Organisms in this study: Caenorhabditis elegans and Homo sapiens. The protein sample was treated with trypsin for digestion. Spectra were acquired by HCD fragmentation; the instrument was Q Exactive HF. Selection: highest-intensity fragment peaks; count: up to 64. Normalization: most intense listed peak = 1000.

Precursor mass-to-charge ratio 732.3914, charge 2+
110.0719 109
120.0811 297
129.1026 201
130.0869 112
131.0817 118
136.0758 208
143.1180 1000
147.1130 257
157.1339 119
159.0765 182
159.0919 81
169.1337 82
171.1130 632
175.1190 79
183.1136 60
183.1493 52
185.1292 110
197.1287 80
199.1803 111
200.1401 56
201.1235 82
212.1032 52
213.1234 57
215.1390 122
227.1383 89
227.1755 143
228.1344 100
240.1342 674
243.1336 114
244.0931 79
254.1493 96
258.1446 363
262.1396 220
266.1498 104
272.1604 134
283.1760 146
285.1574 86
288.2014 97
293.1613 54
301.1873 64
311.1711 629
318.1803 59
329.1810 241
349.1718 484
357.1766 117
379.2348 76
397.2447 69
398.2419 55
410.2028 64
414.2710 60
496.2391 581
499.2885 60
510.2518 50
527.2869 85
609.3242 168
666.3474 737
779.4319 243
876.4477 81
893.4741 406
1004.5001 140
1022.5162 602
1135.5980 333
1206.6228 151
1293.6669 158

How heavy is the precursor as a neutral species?
It is 1462.768 Da, since (m/z − 1.00728) × 2 gives that value.

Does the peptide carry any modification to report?
No, none to report.

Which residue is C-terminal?
Lysine, written K.

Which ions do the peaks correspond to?
147.1130 -> y1 +K, 262.1396 -> y2 +D, 349.1718 -> y3 +S, 496.2391 -> y4 +F, 609.3242 -> y5 +L, 666.3474 -> y6 +G, 779.4319 -> y7 +L, 893.4741 -> y8 +N, 1022.5162 -> y9 +E, 1135.5980 -> y10 +L, 1293.6669 -> y12 +SA, 171.1130 -> b2 +GL, 258.1446 -> b3 +S, 329.1810 -> b4 +A, 129.1026 -> y1-18, 130.0869 -> y1-17, 876.4477 -> y8-17, 1004.5001 -> y9-18, 240.1342 -> b3-18, 311.1711 -> b4-18, 143.1180 -> a2, 301.1873 -> a4, 131.0817 -> int SA-28, 157.1339 -> int AL-28, 159.0765 -> int SA, 183.1136 -> int LS-18, 185.1292 -> int AL, 200.1401 -> int NL-28, 201.1235 -> int LS, 215.1390 -> int LE-28, 228.1344 -> int NL, 243.1336 -> int LE, 244.0931 -> int EN, 254.1493 -> int LSA-18, 272.1604 -> int LSA, 285.1574 -> int NLG, 318.1803 -> int GLF, 357.1766 -> int LEN, 398.2419 -> int NLGL, 120.0811 -> F immonium

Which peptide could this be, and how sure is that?
GLSALENLGLFSDK
Confidence in the match: confident, 99%
Also possible: -

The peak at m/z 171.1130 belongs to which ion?
The m/z 171.1130 peak is b2, meaning the first 2 residues (GL), charge 1+.

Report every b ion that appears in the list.
b2, b3 and b4.

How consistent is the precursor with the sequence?
Since the calculated m/z is 732.3907, the error works out to +1.0 ppm.

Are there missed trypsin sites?
No site was missed.